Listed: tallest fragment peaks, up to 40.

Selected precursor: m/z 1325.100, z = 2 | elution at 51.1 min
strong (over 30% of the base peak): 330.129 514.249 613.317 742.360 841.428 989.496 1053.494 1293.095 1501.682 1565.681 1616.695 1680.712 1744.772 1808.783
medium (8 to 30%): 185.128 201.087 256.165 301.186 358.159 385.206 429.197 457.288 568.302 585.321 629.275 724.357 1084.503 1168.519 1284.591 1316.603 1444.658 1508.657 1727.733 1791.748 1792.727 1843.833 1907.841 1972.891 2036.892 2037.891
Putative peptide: ALAEEVEVQDGPNEDGNM[Oxidation]FMRPGK
P(correct): 0.65
Next best: ALAEEVEVQDGPNEDGNMFM[Oxidation]RPGK, 0.35
Ions assigned under the best match: {"301.186": "y3", "457.288": "y4", "1053.494": "y9", "1168.519": "y10", "1508.657": "y13", "1565.681": "y14", "1680.712": "y15", "1907.841": "y17", "2036.892": "y18", "185.128": "b2", "256.165": "b3", "385.206": "b4", "514.249": "b5", "613.317": "b6", "742.360": "b7", "841.428": "b8", "989.496": "y9-CH4SO", "1444.658": "y13-CH4SO", "1501.682": "y14-CH4SO", "1744.772": "y16-CH4SO", "1791.748": "y16-NH3", "1843.833": "y17-CH4SO", "585.321": "a6", "1293.095": "p-CH4SO^2", "201.087": "int. AE", "330.129": "int. AEE", "358.159": "int. EEV", "429.197": "int. AEEV", "2037.891": "y18 M+1"}

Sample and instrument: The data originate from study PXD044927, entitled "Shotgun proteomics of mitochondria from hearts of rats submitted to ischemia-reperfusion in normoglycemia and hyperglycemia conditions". Sample species: Rattus norvegicus. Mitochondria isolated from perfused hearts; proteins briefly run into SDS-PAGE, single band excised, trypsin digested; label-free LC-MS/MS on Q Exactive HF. Sample conditions: material: cardiac mitochondria; treatment: ex vivo ischemia-reperfusion; medium: hyperglycemic Krebs-Henseleit buffer. Digestion: trypsin. The mass spectrometer was Q Exactive HF.